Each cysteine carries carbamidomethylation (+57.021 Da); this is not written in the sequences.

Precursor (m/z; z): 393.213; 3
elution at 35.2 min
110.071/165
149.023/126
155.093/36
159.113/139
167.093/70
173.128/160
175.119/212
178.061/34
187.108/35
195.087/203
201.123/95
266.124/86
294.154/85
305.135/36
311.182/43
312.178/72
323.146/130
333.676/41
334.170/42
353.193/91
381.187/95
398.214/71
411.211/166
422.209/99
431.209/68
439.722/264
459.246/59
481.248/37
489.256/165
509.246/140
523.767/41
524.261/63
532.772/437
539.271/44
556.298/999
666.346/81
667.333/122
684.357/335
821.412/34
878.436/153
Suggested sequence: LSVGHQPFHR
Match confidence: 0.99
Modified residues: none
Formula: C53H80N18O13
Backbone bonds with an ion: 9 of 9
Precursor neutral mass: 1176.617 Da
Fragment assignments:
* 110.07 = H immonium
* 159.11 = int. SV-CO
* 167.09 = int. GH-CO
* 173.13 = a2
* 175.12 = y1
* 187.11 = int. SV
* 195.09 = int. GH
* 201.12 = b2
* 266.12 = int. HQ
* 294.15 = int. VGH
* 312.18 = y2
* 323.15 = int. GHQ
* 334.17 = y5-NH3^2+
* 381.19 = int. SVGH
* 411.21 = y6^2+
* 431.21 = y7-NH3^2+
* 439.72 = y7^2+
* 459.25 = y3
* 489.26 = y8^2+
* 523.77 = y9-H2O^2+
* 524.26 = y9-NH3^2+
* 532.77 = y9^2+
* 539.27 = y4-NH3
* 556.30 = y4
* 667.33 = y5-NH3
* 684.36 = y5
* 821.41 = y6
* 878.44 = y7

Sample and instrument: In terms of species, the sample is from Homo sapiens. Fragmentation method: HCD.